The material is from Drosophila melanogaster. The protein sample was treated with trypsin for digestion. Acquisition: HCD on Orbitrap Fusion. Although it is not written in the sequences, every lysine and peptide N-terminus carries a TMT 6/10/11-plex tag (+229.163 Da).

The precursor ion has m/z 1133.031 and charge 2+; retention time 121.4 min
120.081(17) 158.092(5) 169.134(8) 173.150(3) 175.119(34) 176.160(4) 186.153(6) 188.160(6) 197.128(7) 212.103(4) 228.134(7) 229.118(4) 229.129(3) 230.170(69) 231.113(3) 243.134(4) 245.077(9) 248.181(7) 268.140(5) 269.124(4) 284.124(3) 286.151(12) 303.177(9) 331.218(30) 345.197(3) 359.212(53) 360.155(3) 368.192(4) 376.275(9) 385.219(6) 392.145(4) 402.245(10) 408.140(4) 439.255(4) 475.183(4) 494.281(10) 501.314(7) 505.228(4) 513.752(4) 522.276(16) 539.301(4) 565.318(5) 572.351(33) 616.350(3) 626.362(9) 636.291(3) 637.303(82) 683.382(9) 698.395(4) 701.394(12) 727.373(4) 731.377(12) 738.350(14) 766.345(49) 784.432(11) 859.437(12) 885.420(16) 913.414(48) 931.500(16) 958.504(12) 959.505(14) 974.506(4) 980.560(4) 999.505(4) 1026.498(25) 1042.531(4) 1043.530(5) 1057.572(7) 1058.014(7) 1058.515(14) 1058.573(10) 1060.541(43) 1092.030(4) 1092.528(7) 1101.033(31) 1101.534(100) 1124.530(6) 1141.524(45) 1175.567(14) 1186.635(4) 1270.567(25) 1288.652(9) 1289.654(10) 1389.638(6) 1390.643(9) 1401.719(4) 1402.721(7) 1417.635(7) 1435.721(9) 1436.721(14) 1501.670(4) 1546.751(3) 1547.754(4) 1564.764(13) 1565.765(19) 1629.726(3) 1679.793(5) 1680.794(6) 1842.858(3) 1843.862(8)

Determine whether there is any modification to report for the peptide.
Yes, record oxidation on M10.

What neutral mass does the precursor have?
Taking the proton mass 1.00728 off the m/z and then multiplying by 2 gives 2264.047 Da.

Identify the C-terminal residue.
R, that is, arginine.

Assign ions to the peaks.
y1+ +R 175.119
y2+ +Q 303.177
y3+ +V 402.245
y4+ +V 501.314
y5+ +A 572.351
y6+ +E 701.394
y9+ +EFM(ox) 1124.530
b1+ +E 359.212
b2+ +Y 522.276
b3+ +D 637.303
b4+ +E 766.345
b5+ +F 913.414
b6+ +I 1026.498
b7+ +D 1141.524
b8+ +E 1270.567
b9+ +F 1417.635
y1-NH3+ 158.092
y2-NH3+ 286.151
y3-NH3+ 385.219
y6-H2O+ 683.382
y7-CH4SO+ 784.432
y8-CH4SO+ 931.500
y9-CH4SO+ 1060.541
y10-CH4SO+ 1175.567
y11-CH4SO+ 1288.652
y12-CH4SO+ 1435.721
y13-CH4SO+ 1564.764
y14-CH4SO+ 1679.793
y15-CH4SO+ 1842.858
a1+ 331.218
a2+ 494.281
a4+ 738.350
a5+ 885.420
a9+ 1389.638
p-CH4SO++ 1101.033
internal VQ 228.134
internal ID 229.118
internal DE 245.077
internal DEF 392.145
internal YDE 408.140
internal DEFI 505.228
immonium F 120.081
whole tag 230.170
y11-CH4SO+ M+1 1289.654
a9+ M+1 1390.643
y12-CH4SO+ M+1 1436.721
y13-CH4SO+ M+1 1565.765
y14-CH4SO+ M+1 1680.794

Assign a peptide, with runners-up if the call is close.
EYDEFIDEFM(ox)EAVVQR, 0.99

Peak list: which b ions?
b1, b2, b3, b4, b5, b6, b7, b8 and b9.

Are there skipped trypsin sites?
Count: 0.

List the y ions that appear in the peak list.
y1, y2, y3, y4, y5, y6 and y9.